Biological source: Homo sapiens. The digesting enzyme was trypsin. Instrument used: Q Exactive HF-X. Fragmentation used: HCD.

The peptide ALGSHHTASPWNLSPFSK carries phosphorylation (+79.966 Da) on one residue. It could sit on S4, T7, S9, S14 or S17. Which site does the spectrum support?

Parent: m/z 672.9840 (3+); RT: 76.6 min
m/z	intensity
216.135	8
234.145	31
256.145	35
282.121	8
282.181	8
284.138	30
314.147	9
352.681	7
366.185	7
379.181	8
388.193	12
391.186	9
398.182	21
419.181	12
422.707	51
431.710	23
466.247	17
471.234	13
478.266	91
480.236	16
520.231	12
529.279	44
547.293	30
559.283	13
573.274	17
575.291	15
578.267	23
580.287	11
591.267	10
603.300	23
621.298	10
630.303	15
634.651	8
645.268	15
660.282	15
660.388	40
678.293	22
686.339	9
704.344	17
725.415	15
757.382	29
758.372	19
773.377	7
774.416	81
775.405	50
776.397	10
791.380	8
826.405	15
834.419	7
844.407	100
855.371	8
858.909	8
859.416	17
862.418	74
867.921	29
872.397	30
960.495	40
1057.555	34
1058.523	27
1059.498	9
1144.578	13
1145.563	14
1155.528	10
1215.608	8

S14 bears the modification, and the peptide is ALGSHHTASPWNLS(ph)PFSK. S14 fits y2 at 234.145 and y4 at 478.266; the alternative, S17, fails to. The ions y9^2 at 578.267, b9 at 862.418 and y7 at 872.397 fit S14 and not S9. y9^2 at 578.267, b9 at 862.418 and y7 at 872.397 can be matched with the modification on S14, but not with it on T7.

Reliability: 99%
Labelled peaks: 234.15 = y2; 478.27 = y4; 645.27 = y5; 872.40 = y7; 1155.53 = y9; 578.27 = y9^2; 466.25 = b5; 603.30 = b6; 704.34 = b7; 352.68 = b7^2; 388.19 = b8^2; 862.42 = b9; 431.71 = b9^2; 480.24 = b10^2; 1145.56 = b11; 573.27 = b11^2; 630.30 = b12^2; 216.14 = y2-H2O; 547.29 = y5-H3PO4; 774.42 = y7-H3PO4; 855.37 = y7-NH3; 960.50 = y8-H3PO4; 1057.56 = y9-H3PO4; 529.28 = y9-H3PO4^2; 1144.58 = y10-H3PO4; 1215.61 = y11-H3PO4; 867.92 = y16-H3PO4^2; 686.34 = b7-H2O; 757.38 = b8-H2O; 844.41 = b9-H2O; 422.71 = b9-H2O^2; 471.23 = b10-H2O^2; 621.30 = b12-H2O^2; 834.42 = a9; 256.15 = int. PW-CO; 282.12 = int. GSH; 284.14 = int. PW; 398.18 = int. PWN; 419.18 = int. GSHH